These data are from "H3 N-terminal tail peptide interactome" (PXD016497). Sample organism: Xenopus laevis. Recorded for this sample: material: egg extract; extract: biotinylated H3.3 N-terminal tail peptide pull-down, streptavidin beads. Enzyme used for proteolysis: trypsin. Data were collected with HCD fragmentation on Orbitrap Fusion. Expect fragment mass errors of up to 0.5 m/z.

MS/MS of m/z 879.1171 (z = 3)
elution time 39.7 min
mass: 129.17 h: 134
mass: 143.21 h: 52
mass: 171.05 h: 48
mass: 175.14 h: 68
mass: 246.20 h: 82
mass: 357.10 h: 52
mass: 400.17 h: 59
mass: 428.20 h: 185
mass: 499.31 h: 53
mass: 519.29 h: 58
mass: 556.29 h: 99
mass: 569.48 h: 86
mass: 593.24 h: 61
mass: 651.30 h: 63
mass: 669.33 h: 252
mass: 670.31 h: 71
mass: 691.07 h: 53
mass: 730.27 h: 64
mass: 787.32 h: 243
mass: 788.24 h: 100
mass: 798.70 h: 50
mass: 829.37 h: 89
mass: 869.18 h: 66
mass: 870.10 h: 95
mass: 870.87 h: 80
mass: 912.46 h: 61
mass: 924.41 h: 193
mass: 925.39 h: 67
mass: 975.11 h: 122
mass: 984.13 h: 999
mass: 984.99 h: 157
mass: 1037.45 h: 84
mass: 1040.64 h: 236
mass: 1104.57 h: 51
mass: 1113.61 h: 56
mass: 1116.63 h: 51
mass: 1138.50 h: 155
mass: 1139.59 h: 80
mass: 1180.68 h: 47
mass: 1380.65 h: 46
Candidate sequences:
- VAAGEKIPMTQEEITLHGHAFEAR 0.99
Formula: C115H183N33O36S; Explained intensity: 81%; Cleavages seen: 15 of 23; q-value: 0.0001; Neutral mass: 2634.329 Da
Peak annotations:
143.21 a2
171.05 b2
175.14 y1
246.20 y2
357.10 y3-H2O
400.17 a5
428.20 b5
519.29 y9++
556.29 b6
593.24 y5
651.30 b7-H2O
669.33 b7
670.31 b7 isotope
691.07 y12++
730.27 y6
787.32 y7
788.24 y7 isotope
798.70 y21+++
870.10 y15++
924.41 y8
925.39 y8 isotope
975.11 y17-H2O++
984.13 y17++
1037.45 y9
1040.64 y18++
1104.57 y19++
1138.50 y10
1139.59 y10 isotope
1380.65 y12